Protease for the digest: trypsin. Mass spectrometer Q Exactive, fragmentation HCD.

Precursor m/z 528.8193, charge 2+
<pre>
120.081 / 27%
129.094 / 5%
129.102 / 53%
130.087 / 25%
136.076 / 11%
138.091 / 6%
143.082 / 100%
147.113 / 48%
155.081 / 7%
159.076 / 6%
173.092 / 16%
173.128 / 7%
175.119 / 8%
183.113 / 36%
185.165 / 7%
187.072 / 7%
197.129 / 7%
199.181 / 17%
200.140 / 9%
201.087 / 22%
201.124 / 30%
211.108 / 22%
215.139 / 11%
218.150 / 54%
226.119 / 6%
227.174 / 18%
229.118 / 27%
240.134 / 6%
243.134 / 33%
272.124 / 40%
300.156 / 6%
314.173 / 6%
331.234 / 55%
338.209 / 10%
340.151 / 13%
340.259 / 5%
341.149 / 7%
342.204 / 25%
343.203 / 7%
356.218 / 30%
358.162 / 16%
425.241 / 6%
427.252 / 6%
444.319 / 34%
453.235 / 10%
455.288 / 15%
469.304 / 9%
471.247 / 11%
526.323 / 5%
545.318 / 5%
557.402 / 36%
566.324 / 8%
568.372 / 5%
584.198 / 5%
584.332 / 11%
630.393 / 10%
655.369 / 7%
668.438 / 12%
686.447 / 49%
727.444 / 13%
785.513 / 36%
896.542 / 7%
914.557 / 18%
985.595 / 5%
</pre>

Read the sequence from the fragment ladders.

The precursor sits at m/z 528.8193 with charge 2+, so the neutral mass is 1055.624 Da.

From a start of water plus a proton (19.018), the y ions read from the C-terminal end:
y1 147.113: +128.095 = K
y2 218.150: +71.037 = A
y3 331.234: +113.084 = L/I
y4 444.319: +113.085 = L/I
y5 557.402: +113.083 = L/I
y6 686.447: +129.045 = E
y7 785.513: +99.066 = V
y8 914.557: +129.044 = E
y9 985.595: +71.038 = A
Spacing between the final y ion and MH+: 71.04 = A

Here is the b series, read from the N-terminus and starting from a proton (1.007):
b2 143.082: +142.075 = possibly A + A
b3 272.124: +129.042 = E

The matching peptide is AAEVELLLAK; 1055.623 Da is its calculated mass. Caveat: nothing in these steps tells L from I.

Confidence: 0.99
Peak identities: {"y1-H2O": 129.102, "y1-NH3": 130.087, "b2": 143.082, "y1": 147.113, "AE-CO internal": 173.092, "LL-CO internal": 199.181, "y2-H2O": 200.140, "AE internal": 201.087, "y2-NH3": 201.124, "EV-H2O internal": 211.108, "EL-CO internal": 215.139, "y2": 218.150, "LL internal": 227.174, "EV internal": 229.118, "EL internal": 243.134, "b3": 272.124, "AEV internal": 300.156, "y3": 331.234, "ELL-H2O internal": 338.209, "EVE-H2O internal": 340.151, "LLL internal": 340.259, "VEL internal": 342.204, "ELL internal": 356.218, "EVE internal": 358.162, "y4": 444.319, "VELL internal": 455.288, "ELLL internal": 469.304, "EVEL internal": 471.247, "y5": 557.402, "y6-H2O": 668.438, "y6": 686.447, "y7": 785.513, "y8-H2O": 896.542, "y8": 914.557, "y9": 985.595}